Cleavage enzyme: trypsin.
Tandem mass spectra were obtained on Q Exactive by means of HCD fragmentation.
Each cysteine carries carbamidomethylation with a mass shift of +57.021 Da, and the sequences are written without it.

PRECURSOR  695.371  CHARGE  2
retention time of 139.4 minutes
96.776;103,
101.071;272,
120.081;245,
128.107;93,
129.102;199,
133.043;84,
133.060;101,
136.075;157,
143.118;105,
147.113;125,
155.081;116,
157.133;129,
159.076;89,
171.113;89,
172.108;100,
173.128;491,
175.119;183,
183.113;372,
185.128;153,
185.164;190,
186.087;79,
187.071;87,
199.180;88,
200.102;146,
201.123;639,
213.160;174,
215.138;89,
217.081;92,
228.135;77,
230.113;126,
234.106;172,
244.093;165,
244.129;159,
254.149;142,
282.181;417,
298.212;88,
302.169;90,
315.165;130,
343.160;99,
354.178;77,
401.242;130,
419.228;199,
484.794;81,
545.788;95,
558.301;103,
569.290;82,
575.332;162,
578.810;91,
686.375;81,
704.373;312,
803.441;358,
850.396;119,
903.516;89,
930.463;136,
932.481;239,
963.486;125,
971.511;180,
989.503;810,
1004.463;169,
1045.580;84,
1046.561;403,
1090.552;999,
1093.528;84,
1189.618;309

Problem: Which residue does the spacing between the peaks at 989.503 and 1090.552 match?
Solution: The gap equals 101.049 and corresponds to threonine (T), which has a residue mass of 101.048.

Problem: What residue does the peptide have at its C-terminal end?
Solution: Phenylalanine (F).

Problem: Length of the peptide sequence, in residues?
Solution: 13 residues long.

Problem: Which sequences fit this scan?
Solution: VTVTGEVERPGVF
ID confidence: high

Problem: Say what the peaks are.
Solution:
- 120.081: immonium F
- 155.081: internal PG
- 159.076: internal TG
- 173.128: a2
- 183.113: b2-H2O
- 187.071: internal GE
- 201.123: b2
- 254.149: internal PGV
- 282.181: b3-H2O
- 302.169: internal TVT
- 401.242: b4
- 419.228: y4
- 558.301: y5-NH3
- 569.290: b6-H2O
- 575.332: y5
- 686.375: b7
- 704.373: y6
- 803.441: y7
- 932.481: y8
- 971.511: b9
- 989.503: y9
- 1090.552: y10
- 1189.618: y11

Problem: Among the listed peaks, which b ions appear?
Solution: b2, b4, b7 and b9.